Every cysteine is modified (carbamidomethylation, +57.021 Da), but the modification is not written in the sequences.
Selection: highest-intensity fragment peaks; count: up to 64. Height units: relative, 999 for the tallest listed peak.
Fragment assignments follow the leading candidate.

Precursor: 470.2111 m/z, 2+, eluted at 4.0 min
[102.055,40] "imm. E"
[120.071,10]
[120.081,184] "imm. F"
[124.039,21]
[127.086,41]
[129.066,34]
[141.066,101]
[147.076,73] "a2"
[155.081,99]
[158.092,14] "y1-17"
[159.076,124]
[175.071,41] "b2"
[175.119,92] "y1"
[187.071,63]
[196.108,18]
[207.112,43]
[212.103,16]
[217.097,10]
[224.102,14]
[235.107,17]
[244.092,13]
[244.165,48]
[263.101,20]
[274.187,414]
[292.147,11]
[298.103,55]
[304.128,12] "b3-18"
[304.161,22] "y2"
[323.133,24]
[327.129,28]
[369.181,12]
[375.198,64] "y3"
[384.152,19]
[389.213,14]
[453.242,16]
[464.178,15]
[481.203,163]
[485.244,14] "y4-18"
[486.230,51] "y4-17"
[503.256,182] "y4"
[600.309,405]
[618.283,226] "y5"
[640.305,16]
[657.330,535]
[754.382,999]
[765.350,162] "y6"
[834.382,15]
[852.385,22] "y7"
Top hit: SSFDQAER (prob. 0.99)
Modified residues: none
Elemental formula: C38H58N12O16
Theoretical neutral mass: 938.4094 Da
Precursor error: -1.8 ppm
Bonds covered: 7 of 7
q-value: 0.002

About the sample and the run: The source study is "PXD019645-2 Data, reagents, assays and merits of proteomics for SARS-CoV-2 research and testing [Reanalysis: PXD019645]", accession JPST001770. The proteins had been digested by trypsin. MS/MS acquired on Orbitrap Fusion Lumos.